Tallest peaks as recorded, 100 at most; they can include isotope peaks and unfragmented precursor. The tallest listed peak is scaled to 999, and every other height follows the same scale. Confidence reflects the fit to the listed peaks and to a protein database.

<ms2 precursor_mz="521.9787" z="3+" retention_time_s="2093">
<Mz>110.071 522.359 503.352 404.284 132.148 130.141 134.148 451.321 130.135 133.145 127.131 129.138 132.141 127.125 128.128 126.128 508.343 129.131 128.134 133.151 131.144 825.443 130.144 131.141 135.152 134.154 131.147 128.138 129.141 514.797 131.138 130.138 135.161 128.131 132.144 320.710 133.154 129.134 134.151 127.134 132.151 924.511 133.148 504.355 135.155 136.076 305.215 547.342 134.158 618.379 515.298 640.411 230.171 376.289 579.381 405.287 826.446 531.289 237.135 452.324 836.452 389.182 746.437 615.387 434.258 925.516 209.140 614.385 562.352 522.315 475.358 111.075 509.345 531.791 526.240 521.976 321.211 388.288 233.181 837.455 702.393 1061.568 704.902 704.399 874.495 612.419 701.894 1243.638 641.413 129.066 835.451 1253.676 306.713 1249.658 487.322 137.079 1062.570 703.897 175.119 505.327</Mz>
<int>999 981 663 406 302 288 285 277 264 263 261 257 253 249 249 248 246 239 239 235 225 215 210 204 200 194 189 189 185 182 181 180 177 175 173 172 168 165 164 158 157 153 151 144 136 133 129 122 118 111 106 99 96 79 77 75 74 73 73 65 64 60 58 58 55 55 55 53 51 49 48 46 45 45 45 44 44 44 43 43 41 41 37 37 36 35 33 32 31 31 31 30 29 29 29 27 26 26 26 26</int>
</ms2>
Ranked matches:
1. (+304.21)-VVHVN(-17.03)GYGK(+304.21) (confidence 65%)
2. something unlisted (confidence 35%)
Peak labels:
- 110.071: immonium H
- 503.352: b2
- 404.284: b1
- 132.148: tag reporter
- 130.141: tag reporter
- 134.148: tag reporter
- 451.321: y1
- 130.135: tag reporter
- 133.145: tag reporter
- 127.131: tag reporter
- 129.138: tag reporter
- 132.141: tag reporter
- 127.125: tag reporter
- 128.128: tag reporter
- 126.128: tag reporter
- 508.343: y2
- 129.131: tag reporter
- 128.134: tag reporter
- 133.151: tag reporter
- 131.144: tag reporter
- 825.443: y5
- 130.144: tag reporter
- 131.141: tag reporter
- 135.152: tag reporter
- 134.154: tag reporter
- 131.147: tag reporter
- 128.138: tag reporter
- 129.141: tag reporter
- 131.138: tag reporter
- 130.138: tag reporter
- 135.161: tag reporter
- 128.131: tag reporter
- 132.144: tag reporter
- 320.710: b3++
- 133.154: tag reporter
- 129.134: tag reporter
- 134.151: tag reporter
- 127.134: tag reporter
- 132.151: tag reporter
- 924.511: y6
- 133.148: tag reporter
- 504.355: b2 isotope
- 135.155: tag reporter
- 136.076: immonium Y
- 305.215: intact tag
- 134.158: tag reporter
- 640.411: b3
- 376.289: a1
- 405.287: b1 isotope
- 826.446: y5 isotope
- 531.289: y7++
- 237.135: int. VH
- 452.324: y1 isotope
- 925.516: y6 isotope
- 209.140: int. VH-CO
- 522.315: precursor+++ isotope
- 475.358: a2
- 111.075: immonium H isotope
- 509.345: y2 isotope
- 531.791: y7++ isotope
- 521.976: precursor+++
- 321.211: b3++ isotope
- 1061.568: y7
- 612.419: a3
- 641.413: b3 isotope
- 137.079: immonium Y isotope
- 1062.570: y7 isotope

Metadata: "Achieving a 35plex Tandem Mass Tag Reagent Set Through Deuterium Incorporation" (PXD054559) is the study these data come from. Sample from Homo sapiens. Sample conditions: material: cells. Digested with trypsin. For these spectra the fragmentation method was HCD.